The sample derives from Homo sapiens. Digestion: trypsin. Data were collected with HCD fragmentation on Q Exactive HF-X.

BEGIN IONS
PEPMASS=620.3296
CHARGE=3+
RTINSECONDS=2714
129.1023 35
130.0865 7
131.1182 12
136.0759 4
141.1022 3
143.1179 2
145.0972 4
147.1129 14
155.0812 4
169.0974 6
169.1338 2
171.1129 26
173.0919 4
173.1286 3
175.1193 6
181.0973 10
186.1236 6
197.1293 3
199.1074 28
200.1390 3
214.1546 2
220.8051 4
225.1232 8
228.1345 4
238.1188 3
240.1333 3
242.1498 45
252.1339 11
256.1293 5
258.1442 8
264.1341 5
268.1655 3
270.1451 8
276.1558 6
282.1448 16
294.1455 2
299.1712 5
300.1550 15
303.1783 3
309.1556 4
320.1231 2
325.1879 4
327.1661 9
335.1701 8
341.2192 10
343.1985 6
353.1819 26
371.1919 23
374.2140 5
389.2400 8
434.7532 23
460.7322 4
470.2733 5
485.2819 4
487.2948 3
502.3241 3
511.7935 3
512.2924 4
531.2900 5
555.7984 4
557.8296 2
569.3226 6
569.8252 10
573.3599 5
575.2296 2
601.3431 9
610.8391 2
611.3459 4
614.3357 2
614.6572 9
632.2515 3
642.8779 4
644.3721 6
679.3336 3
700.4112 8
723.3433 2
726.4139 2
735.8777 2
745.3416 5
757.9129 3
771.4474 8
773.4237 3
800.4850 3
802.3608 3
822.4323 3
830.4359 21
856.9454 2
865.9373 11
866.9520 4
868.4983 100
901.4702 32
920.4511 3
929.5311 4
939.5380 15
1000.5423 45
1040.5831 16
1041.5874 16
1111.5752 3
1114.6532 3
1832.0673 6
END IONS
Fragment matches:
147.1129 → y(1)
276.1558 → y(2)
389.2400 → y(3)
502.3241 → y(4)
573.3599 → y(5)
800.4850 → y(7)
929.5311 → y(8)
1114.6532 → y(10)
557.8296 → y(10)++
642.8779 → y(12)++
757.9129 → y(14)++
822.4323 → y(15)++
865.9373 → y(16)++
173.0919 → b(3)++
575.2296 → b(5)
632.2515 → b(6)
745.3416 → b(7)
802.3608 → b(8)
679.3336 → b(13)++
735.8777 → b(14)++
856.9454 → b(16)++
129.1023 → y(1)-H2O
130.0865 → y(1)-NH3
258.1442 → y(2)-H2O
1040.5831 → y(9)-NH3
199.1074 → b(2)-NH3
327.1661 → b(3)-H2O
614.3357 → precursor-H2O+++
614.6572 → precursor-NH3+++
1041.5874 → y(9)-NH3 isotope
Rank 1: KSEDDGIGKENLAILEK
P(correct): 99%
Other possibilities: -
Calculated mass: 1857.9684 Da | Mass error: -0.8 ppm | Bond coverage: 14 of 16 | From protein: Ubiquitin-conjugating enzyme E2 Q1 (UBE2Q1, Q7Z7E8) | Protein positions: 216-232 | Neutral mass: 1857.967 Da | Stretches of unproven order: N11-L12
Probable second peptide in the scan: TPTAPAVNLAGAR [z=2] - y(1) 175.1193, b(3) 300.1550, y(3) 303.1783, b(4) 371.1919, y(4) 374.2140, y(6) 601.3431, y(7) 700.4112, y(8) 771.4474, y(9) 868.4983, y(10) 939.5380